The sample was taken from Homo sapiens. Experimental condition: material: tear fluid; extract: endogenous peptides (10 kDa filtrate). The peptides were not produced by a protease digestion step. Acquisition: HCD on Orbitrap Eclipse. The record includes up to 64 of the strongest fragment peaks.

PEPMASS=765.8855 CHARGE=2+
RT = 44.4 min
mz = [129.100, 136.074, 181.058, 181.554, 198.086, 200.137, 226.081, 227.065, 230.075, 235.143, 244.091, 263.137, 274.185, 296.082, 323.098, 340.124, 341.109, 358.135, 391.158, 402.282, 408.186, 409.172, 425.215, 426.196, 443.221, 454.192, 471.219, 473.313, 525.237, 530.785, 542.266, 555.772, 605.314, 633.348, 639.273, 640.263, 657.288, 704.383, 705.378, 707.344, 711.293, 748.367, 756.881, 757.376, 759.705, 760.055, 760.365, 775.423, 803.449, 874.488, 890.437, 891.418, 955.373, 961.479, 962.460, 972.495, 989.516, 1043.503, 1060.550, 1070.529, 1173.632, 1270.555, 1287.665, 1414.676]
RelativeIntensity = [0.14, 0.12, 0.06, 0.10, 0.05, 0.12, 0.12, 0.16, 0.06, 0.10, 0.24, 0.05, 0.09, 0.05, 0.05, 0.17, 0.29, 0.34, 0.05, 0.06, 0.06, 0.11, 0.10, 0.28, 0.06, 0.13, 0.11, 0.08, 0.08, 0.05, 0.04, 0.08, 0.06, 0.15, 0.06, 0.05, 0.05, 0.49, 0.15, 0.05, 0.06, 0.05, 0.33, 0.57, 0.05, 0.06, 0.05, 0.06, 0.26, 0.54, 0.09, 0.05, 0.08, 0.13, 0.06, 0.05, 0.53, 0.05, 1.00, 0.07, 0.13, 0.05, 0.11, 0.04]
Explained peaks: 1060.550: y10, 757.376: parent-17^2+, 874.488: y8, 989.516: y9, 704.383: y6, 358.135: b3, 756.881: parent-18^2+, 341.109: b3-17, 803.449: y7, 244.091: b2, 340.124: b3-18, 227.065: b2-17, 633.348: y5, 1173.632: y11, 454.192: b4-17, 226.081: b2-18, 200.137: int. AK, 1287.665: y12, 471.219: b4, 274.185: y2, 525.237: b5-17, 473.313: y4, 230.075: int. DN, 402.282: y3, 639.273: b6-18, 443.221: a4, 711.293: b7-17, 640.263: b6-17, 972.495: y9-17, 657.288: b6, 707.344: b13^2+, 530.785: y10^2+
Proposed peptides: {"QDNIADAVAC(+57.02)AKRV": "99%"}
Modifications: carbamidomethylation on C10; Backbone bonds with an ion: 12 of 13; Protein match: Lysozyme C (LYZ, P61626); Protein positions: 104-117; Species: Homo sapiens; Measured neutral mass: 1529.756 Da; Order not fixed by the main ion series: Q1-D2